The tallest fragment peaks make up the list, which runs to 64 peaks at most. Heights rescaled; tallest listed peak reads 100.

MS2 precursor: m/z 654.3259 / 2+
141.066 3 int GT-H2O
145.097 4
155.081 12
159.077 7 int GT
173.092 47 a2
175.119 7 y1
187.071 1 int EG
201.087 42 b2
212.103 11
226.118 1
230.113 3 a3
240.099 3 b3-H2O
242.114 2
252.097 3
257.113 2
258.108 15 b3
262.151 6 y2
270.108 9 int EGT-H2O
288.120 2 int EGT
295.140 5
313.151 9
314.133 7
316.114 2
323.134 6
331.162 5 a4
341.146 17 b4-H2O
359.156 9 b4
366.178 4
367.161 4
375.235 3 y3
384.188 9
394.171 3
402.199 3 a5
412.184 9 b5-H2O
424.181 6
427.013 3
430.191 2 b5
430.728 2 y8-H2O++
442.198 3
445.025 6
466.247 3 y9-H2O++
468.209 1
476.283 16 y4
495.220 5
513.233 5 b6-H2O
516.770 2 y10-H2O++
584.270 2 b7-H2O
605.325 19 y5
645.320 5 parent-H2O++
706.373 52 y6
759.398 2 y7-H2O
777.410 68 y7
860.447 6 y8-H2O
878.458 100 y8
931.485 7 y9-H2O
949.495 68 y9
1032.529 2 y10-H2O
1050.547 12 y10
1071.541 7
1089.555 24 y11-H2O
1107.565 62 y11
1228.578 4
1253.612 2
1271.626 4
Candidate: AEGTATATETLSR
P(correct): 99%
Calculated mass: 1306.6365 Da | Precursor mass error: +0.6 ppm | Share of listed intensity explained: 84% | Cleavages seen: 11 of 12 | Source protein: Trifunctional enzyme subunit alpha, mitochondrial (ech-1.2, Q9GYT0) | Measured neutral mass: 1306.637 Da

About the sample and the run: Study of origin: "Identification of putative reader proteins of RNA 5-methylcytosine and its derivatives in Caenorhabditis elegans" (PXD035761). Material from Caenorhabditis elegans was analysed. The sample: material: whole worm lysate, RNA bait pulldown; time: gravid adult; medium: NGM plates with E. coli HB101. Protease for the digest: trypsin. Instrument for these spectra: Q Exactive. The peak lists were processed by MaxQuant, which moves fragments of known charge to their 1+ m/z.